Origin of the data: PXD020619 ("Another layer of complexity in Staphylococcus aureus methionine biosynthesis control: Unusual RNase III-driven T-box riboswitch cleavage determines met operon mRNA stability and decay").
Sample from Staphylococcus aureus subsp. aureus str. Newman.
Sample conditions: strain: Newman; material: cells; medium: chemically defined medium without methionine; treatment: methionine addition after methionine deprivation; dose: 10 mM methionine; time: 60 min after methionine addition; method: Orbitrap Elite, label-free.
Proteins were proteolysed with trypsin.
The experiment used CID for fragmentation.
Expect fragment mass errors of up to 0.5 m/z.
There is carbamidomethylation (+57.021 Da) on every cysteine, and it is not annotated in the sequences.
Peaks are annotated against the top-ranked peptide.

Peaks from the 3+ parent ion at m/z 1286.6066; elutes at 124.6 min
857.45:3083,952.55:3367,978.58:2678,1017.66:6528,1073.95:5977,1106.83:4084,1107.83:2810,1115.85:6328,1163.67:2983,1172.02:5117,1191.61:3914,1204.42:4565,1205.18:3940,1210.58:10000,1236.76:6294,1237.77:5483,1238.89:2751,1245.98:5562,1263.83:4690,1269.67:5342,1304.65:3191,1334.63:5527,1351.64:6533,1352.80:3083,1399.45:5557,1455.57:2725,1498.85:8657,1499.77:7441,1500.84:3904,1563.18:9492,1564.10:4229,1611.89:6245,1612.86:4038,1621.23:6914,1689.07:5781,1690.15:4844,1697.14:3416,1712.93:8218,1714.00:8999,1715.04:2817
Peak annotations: {"y8": 978.58, "y10 +EE": 1236.76, "y11 +D": 1351.64, "y12 +F": 1498.85, "y13 +L": 1611.89, "y14 +T": 1712.93, "y19(2+)": 1163.67, "y22(2+) +INN": 1334.63, "y24(2+) +LE": 1455.57, "y26(2+) +SQ": 1563.18, "y28(2+) +HD": 1689.07, "b10": 1191.61, "b11 +I": 1304.65, "b18(2+)": 1073.95, "b29(2+)": 1697.14, "y10 iso1": 1237.77, "y11 iso1": 1352.80, "y12 iso1": 1499.77, "y13 iso1": 1612.86, "y14 iso1": 1714.00}
Peptide call: TEHNHDSQLEINNEEELLTLFDEEGNEVLYRK, 0.90
PTMs: none; Chemical formula: C165H253N45O62; Mass error: -1.2 ppm; Matched intensity: 53%; Bonds covered: 13 of 31; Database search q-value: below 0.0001; Measured neutral mass: 3856.798 Da